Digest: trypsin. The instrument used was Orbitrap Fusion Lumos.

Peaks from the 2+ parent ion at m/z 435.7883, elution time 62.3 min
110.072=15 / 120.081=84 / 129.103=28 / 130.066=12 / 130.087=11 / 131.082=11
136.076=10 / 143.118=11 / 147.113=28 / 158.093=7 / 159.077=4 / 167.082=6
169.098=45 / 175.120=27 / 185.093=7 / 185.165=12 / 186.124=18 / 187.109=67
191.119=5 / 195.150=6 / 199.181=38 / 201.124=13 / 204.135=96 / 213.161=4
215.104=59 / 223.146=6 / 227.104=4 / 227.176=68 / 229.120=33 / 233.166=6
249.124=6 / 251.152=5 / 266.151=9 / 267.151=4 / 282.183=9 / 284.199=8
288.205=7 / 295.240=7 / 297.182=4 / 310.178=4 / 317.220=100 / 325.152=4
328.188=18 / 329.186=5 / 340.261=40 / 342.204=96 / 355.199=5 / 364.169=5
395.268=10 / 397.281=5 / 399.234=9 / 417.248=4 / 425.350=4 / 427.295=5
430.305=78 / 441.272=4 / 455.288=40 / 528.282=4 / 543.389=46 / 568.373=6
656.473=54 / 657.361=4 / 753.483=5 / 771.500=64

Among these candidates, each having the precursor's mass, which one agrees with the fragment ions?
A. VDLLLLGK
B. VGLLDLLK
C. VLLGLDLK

A (VDLLLLGK). b and y ions matched in the spectrum: 10 for A, 2 for B and 3 for C.

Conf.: 99%
Annotation: 129.103 = y1-H2O; 130.087 = y1-NH3; 147.113 = y1; 186.124 = y2-H2O; 187.109 = a2; 199.181 = LL-CO internal; 201.124 = DL-CO internal; 204.135 = y2; 215.104 = b2; 227.176 = LL internal; 229.120 = DL internal; 284.199 = LLG internal; 310.178 = b3-H2O; 317.220 = y3; 328.188 = b3; 340.261 = LLL internal; 342.204 = DLL internal; 397.281 = LLLG internal; 430.305 = y4; 441.272 = b4; 455.288 = DLLL internal; 543.389 = y5; 656.473 = y6; 753.483 = y7-H2O; 771.500 = y7